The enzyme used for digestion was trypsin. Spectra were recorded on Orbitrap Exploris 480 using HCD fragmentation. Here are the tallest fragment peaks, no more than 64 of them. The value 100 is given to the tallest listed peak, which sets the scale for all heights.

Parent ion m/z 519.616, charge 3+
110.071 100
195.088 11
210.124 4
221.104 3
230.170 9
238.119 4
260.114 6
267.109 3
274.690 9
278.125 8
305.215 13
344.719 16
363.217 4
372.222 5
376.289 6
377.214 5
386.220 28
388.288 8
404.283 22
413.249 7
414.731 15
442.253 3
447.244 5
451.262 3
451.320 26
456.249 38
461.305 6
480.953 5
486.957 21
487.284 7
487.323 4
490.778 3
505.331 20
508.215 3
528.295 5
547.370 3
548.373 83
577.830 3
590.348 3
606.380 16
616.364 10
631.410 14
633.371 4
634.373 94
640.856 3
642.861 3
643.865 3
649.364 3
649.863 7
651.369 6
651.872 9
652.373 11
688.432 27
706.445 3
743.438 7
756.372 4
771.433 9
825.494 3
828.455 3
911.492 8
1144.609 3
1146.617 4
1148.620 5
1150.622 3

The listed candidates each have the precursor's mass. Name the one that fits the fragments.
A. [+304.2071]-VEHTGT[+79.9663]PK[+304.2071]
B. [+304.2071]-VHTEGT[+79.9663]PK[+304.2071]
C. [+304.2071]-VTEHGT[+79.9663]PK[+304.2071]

Chosen: C ([+304.2071]-VTEHGT[+79.9663]PK[+304.2071]). For the b and y ions, the match counts are 8 for A, 8 for B and 10 for C.

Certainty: very strong
Identified fragments:
* 110.071 = imm. H
* 195.088 = internal-HG
* 267.109 = internal-EH
* 274.690 = y_2++
* 305.215 = cleaved tag
* 344.719 = y_4-H3PO4++
* 376.289 = a_1
* 377.214 = b_4-H2O++
* 386.220 = b_4++
* 404.283 = b_1
* 413.249 = y_5-H3PO4++
* 414.731 = b_5++
* 451.320 = y_1
* 456.249 = b_6-H3PO4++
* 486.957 = parent-H3PO4+++
* 487.323 = b_2-H2O
* 505.331 = b_2
* 528.295 = y_7-H3PO4++
* 548.373 = y_2
* 606.380 = a_3
* 616.364 = b_3-H2O
* 631.410 = y_3-H3PO4
* 634.373 = b_3
* 688.432 = y_4-H3PO4
* 743.438 = a_4
* 771.433 = b_4
* 825.494 = y_5-H3PO4
* 828.455 = b_5
* 911.492 = b_6-H3PO4